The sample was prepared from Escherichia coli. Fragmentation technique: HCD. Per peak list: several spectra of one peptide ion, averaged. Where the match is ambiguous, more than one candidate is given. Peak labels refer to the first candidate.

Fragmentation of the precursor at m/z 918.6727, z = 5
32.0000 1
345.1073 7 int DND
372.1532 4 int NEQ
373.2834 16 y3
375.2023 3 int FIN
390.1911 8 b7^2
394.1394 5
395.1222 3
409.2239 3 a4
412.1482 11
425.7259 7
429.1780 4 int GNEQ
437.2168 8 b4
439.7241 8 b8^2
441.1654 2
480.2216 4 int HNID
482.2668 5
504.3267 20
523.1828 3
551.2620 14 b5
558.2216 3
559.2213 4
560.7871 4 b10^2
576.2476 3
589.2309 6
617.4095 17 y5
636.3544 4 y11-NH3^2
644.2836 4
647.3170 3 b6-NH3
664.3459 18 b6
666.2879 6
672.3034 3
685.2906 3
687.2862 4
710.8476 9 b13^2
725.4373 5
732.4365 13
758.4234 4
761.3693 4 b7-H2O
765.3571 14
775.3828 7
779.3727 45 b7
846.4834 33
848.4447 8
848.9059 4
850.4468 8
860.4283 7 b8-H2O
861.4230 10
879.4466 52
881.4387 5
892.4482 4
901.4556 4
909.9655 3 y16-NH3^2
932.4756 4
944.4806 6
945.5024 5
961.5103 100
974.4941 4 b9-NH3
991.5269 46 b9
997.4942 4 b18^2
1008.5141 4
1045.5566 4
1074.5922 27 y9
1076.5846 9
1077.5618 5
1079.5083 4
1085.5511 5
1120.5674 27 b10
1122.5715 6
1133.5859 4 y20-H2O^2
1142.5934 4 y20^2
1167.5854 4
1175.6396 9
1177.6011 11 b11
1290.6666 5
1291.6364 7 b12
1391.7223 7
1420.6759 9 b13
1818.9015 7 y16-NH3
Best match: LGEHNIDVLEGNEQFINAAKIITHPNFN(deam)GNTLDNDIMLIKL, about even; LGEHNIDVLEGNEQFINAAKIITHPN(deam)FNGNTLDNDIMLIKL, less likely; LGEHNIDVLEGNEQFINAAKIITHPNFNGN(deam)TLDNDIMLIKL, less likely; LGEHNIDVLEGNEQFIN(deam)AAKIITHPNFNGNTLDNDIMLIKL, less likely
Same sequence; the site is what is uncertain.